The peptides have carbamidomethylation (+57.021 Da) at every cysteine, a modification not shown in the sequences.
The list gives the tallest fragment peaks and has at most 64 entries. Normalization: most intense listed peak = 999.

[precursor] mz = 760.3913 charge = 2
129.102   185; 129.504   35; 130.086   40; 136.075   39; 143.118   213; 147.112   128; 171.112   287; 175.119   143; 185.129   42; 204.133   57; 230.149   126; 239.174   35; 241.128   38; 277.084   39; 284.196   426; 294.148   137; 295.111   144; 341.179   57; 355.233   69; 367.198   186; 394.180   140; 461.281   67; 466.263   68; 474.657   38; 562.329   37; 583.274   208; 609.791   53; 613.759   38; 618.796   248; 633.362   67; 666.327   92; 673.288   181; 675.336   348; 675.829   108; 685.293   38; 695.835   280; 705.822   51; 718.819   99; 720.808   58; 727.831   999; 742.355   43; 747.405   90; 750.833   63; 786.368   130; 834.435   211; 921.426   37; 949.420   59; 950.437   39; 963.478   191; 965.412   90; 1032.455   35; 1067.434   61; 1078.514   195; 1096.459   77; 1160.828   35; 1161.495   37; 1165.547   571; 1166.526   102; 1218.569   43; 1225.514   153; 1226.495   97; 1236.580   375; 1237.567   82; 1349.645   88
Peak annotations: {"1165.547": "y11", "284.196": "b3", "1236.580": "y12", "675.336": "y13 2+", "171.112": "b2", "618.796": "y12 2+", "143.118": "a2", "834.435": "y8", "583.274": "y11 2+", "1078.514": "y10", "963.478": "y9", "175.119": "y1", "666.327": "y13-H2O 2+", "747.405": "y7", "355.233": "b4", "633.362": "y6", "461.281": "y4", "609.791": "y12-H2O 2+", "1218.569": "y12-H2O", "185.129": "int. LA", "562.329": "y5"}
Ranking:
* GILASDESNATTGKR, probability 0.99
Chemical formula: C61H106N20O25 | Explained intensity: 47% | Bond coverage: 11 of 14 | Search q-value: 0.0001 | Residues the ladder does not order: G1-I2, T12-K14

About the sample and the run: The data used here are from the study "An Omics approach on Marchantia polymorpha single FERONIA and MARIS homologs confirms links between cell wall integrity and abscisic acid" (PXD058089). Species of origin: Marchantia polymorpha. Recorded for this sample: run type: fraction series; material: thallus with rhizoids; pooled conditions: Tak-1, Tak-2, Mpfer-1, Mpmri-1; extract: strong cation exchange fractionation; fraction: SCX fraction 7. Digestion: trypsin. Fragmentation: HCD; instrument: Q Exactive Plus.